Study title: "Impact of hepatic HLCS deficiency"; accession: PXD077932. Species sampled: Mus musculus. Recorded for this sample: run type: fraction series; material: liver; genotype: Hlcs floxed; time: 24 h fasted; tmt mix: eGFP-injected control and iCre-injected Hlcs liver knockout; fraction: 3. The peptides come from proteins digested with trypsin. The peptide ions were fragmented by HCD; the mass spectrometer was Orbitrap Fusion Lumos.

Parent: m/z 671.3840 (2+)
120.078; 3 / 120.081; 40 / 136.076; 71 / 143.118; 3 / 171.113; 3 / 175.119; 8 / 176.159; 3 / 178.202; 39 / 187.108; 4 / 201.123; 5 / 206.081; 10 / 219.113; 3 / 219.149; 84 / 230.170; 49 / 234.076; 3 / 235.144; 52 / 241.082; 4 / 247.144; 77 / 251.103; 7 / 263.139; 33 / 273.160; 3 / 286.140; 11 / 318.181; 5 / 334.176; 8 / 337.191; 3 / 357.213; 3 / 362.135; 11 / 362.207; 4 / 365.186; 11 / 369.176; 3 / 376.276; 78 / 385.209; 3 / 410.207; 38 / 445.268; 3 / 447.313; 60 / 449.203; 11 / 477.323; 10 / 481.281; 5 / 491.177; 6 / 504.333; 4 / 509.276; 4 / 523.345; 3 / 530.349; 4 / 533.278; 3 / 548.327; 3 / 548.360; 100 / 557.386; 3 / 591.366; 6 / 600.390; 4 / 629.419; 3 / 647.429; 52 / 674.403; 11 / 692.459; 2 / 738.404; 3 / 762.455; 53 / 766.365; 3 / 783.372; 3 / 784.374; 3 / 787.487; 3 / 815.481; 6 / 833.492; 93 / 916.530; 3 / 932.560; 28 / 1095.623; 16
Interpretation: FVYVADVTAK(tmt)
Confidence in the match: firm, 99%
PTMs: a TMT 6/10/11-plex tag on K10 | Monoisotopic mass: 1340.7543 Da | Mass error: -0.6 ppm | Intensity explained: 83% | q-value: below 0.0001 | Protein's organism: Mus musculus | Precursor neutral mass: 1340.753 Da
Peaks accounted for:
120.078; 3 "unassigned" / 120.081; 40 "immonium F" / 136.076; 71 "immonium Y" / 143.118; 3 "internal VA-CO" / 171.113; 3 "internal VA" / 175.119; 8 "unassigned" / 176.159; 3 "unassigned" / 178.202; 39 "unassigned" / 187.108; 4 "unassigned" / 201.123; 5 "internal VT" / 206.081; 10 "unassigned" / 219.113; 3 "unassigned" / 219.149; 84 "a2" / 230.170; 49 "whole tag" / 234.076; 3 "unassigned" / 235.144; 52 "internal VY-CO" / 241.082; 4 "unassigned" / 247.144; 77 "b2" / 251.103; 7 "unassigned" / 263.139; 33 "internal VY" / 273.160; 3 "unassigned" / 286.140; 11 "internal VAD" / 318.181; 5 "unassigned" / 334.176; 8 "internal YVA" / 337.191; 3 "unassigned" / 357.213; 3 "unassigned" / 362.135; 11 "unassigned" / 362.207; 4 "internal VYV" / 365.186; 11 "unassigned" / 369.176; 3 "unassigned" / 376.276; 78 "y1" / 385.209; 3 "internal VADV" / 410.207; 38 "b3" / 445.268; 3 "unassigned" / 447.313; 60 "y2" / 449.203; 11 "internal YVAD" / 477.323; 10 "unassigned" / 481.281; 5 "a4" / 491.177; 6 "unassigned" / 504.333; 4 "unassigned" / 509.276; 4 "b4" / 523.345; 3 "unassigned" / 530.349; 4 "y3-H2O" / 533.278; 3 "unassigned" / 548.327; 3 "unassigned" / 548.360; 100 "y3" / 557.386; 3 "unassigned" / 591.366; 6 "unassigned" / 600.390; 4 "unassigned" / 629.419; 3 "y4-H2O" / 647.429; 52 "y4" / 674.403; 11 "unassigned" / 692.459; 2 "unassigned" / 738.404; 3 "unassigned" / 762.455; 53 "y5" / 766.365; 3 "unassigned" / 783.372; 3 "unassigned" / 784.374; 3 "unassigned" / 787.487; 3 "unassigned" / 815.481; 6 "y6-H2O" / 833.492; 93 "y6" / 916.530; 3 "unassigned" / 932.560; 28 "y7" / 1095.623; 16 "y8"